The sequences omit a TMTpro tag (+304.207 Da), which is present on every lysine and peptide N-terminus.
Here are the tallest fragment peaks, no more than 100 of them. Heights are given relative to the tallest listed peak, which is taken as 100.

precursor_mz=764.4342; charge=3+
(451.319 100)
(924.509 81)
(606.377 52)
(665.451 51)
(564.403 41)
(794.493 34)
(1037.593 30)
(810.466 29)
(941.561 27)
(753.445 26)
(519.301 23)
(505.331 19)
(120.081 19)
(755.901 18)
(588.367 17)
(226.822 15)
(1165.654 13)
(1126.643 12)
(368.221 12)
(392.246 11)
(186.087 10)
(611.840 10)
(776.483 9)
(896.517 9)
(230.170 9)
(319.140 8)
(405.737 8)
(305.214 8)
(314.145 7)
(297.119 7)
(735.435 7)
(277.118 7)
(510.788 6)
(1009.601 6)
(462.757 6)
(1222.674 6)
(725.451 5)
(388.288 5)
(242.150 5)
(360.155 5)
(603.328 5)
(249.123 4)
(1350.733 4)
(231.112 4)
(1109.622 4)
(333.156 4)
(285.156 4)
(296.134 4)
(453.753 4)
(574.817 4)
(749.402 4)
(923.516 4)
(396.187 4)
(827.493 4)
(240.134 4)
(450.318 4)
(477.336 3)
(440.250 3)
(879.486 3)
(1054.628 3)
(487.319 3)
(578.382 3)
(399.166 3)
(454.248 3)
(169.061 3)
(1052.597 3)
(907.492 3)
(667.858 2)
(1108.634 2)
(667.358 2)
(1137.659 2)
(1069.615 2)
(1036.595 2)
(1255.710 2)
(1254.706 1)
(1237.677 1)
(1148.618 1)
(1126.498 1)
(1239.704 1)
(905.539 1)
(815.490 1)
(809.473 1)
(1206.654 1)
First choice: SLTFGNLQGQFETLK
P(correct): 99%
Modifications: only the fixed ones | Elemental formula: C92[13C]14H169N21[15N]4O30 | Monoisotopic mass: 2290.2818 Da | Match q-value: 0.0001 | Protein's organism: Bdellovibrio bacteriovorus | Order not fixed by the main ion series: none
Peak identities:
ion	m/z
y1	451.319
b6	924.509
b3	606.377
y3	665.451
y2	564.403
y4	794.493
b7	1037.593
b5	810.466
y5	941.561
b4	753.445
b2	505.331
imm(F)	120.081
b3-H2O	588.367
b8	1165.654
y7	1126.643
b1	392.246
int. QG	186.087
y4-H2O	776.483
a6	896.517
int. FGN	319.140
cleaved tag	305.214
int. QGQ	314.145
b4-H2O	735.435
int. FE	277.118
a7	1009.601
b9	1222.674
a4	725.451
int. LQ	242.150
int. TF	249.123
b10	1350.733
int. TF-H2O	231.112
y7-NH3	1109.622
int. GQF	333.156
int. GNL	285.156
a2	477.336
b2-H2O	487.319
a3	578.382
y6-NH3	1052.597
b6-NH3	907.492
y7-H2O	1108.634
a8	1137.659
y6	1069.615
y8 isotope	1255.710
y8	1254.706
y8-NH3	1237.677
b8-NH3	1148.618

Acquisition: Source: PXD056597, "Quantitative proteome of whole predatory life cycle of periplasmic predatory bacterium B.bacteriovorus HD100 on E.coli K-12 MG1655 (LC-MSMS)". The sample was obtained from Bdellovibrio bacteriovorus HD100. Sample details: strain: HD100 and K-12 MG1655; material: cell pellet; genotype: wild type; medium: Ca/HEPES buffer. The peptides come from proteins digested with trypsin. Note that the instrument was Orbitrap Fusion Lumos.